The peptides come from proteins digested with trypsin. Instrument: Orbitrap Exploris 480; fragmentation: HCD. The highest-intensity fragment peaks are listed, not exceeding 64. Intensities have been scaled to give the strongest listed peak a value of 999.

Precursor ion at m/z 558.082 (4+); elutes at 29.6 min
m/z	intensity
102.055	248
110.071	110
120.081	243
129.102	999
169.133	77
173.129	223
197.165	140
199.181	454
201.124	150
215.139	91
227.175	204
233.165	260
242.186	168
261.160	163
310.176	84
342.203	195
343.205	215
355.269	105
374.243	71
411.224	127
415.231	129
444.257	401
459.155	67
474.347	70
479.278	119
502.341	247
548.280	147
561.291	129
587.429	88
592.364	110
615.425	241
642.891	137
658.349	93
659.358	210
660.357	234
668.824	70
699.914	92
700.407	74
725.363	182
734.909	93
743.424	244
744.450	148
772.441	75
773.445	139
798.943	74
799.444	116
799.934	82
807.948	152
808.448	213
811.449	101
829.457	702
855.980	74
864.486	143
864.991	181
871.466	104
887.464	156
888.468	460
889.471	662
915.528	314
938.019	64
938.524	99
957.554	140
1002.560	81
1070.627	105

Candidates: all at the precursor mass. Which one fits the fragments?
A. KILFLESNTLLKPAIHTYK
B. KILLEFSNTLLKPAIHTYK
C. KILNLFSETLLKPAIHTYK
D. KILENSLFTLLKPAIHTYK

The answer is A, KILFLESNTLLKPAIHTYK. How many b and y ions match? 19 for A, 15 for B, 13 for C and 13 for D.

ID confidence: 0.99
Fragment matches: 310.176 y2 | 411.224 y3 | 548.280 y4 | 829.457 y7 | 415.231 y7++ | 957.554 y8 | 479.278 y8++ | 1070.627 y9 | 592.364 y10++ | 642.891 y11++ | 699.914 y12++ | 743.424 y13++ | 807.948 y14++ | 864.486 y15++ | 938.019 y16++ | 242.186 b2 | 355.269 b3 | 502.341 b4 | 615.425 b5 | 129.102 y1-H2O | 811.449 y7-H2O | 734.909 y13-NH3++ | 798.943 y14-H2O++ | 799.444 y14-NH3++ | 855.980 y15-NH3++ | 169.133 b3-H2O++ | 474.347 a4 | 587.429 a5 | 374.243 internal-ILF | 102.055 Imm-E | 110.071 Imm-H | 120.081 Imm-F | 808.448 y14++ M+1 | 864.991 y15++ M+1 | 938.524 y16++ M+1